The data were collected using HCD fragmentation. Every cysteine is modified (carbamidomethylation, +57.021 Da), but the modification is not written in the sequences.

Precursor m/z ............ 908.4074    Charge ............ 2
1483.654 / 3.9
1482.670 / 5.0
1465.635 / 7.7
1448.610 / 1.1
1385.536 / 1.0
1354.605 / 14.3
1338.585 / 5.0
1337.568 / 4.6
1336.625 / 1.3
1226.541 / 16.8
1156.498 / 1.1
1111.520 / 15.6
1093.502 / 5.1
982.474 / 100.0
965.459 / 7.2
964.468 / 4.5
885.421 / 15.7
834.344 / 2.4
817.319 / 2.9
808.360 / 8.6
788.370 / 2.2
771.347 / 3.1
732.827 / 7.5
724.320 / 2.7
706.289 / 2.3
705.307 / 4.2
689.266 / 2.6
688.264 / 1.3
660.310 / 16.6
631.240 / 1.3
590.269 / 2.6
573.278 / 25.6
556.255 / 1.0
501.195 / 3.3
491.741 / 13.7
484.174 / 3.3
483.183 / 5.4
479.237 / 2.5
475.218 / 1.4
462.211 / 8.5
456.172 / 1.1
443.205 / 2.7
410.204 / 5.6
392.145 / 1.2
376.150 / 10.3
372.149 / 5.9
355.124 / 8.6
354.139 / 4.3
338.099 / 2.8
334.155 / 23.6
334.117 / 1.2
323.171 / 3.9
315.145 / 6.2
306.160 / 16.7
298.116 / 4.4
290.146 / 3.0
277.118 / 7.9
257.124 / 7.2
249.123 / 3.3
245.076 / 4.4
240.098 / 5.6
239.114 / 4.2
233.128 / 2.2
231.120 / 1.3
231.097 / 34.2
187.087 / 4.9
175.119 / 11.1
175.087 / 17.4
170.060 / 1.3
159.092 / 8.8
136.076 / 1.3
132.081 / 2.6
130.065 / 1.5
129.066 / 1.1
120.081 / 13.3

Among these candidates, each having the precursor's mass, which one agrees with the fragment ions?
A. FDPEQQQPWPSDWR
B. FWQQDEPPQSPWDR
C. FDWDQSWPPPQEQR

FWQQDEPPQSPWDR, option B. Compare the matched b and y ions: 3 for A, 19 for B and 1 for C.

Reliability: very high
Fragment matches: [(120.081, "imm(F)"), (159.092, "imm(W)"), (175.119, "y1"), (245.076, "int. DE"), (257.124, "int. QQ"), (290.146, "y2"), (306.160, "a2"), (315.145, "int. WQ"), (323.171, "int. PPQ"), (334.155, "b2"), (372.149, "int. QQD"), (410.204, "int. PPQS"), (443.205, "int. WQQ"), (462.211, "b3"), (491.741, "y8++"), (501.195, "int. QQDE"), (556.255, "y9++"), (573.278, "y4"), (590.269, "b4"), (660.310, "y5"), (688.264, "b5-NH3"), (705.307, "b5"), (732.827, "y12-H2O++"), (771.347, "y6-NH3"), (788.370, "y6"), (817.319, "b6-NH3"), (834.344, "b6"), (885.421, "y7"), (964.468, "y8-H2O"), (965.459, "y8-NH3"), (982.474, "y8"), (1093.502, "y9-H2O"), (1111.520, "y9"), (1156.498, "b9"), (1226.541, "y10"), (1337.568, "y11-NH3"), (1354.605, "y11"), (1465.635, "y12-NH3"), (1482.670, "y12")]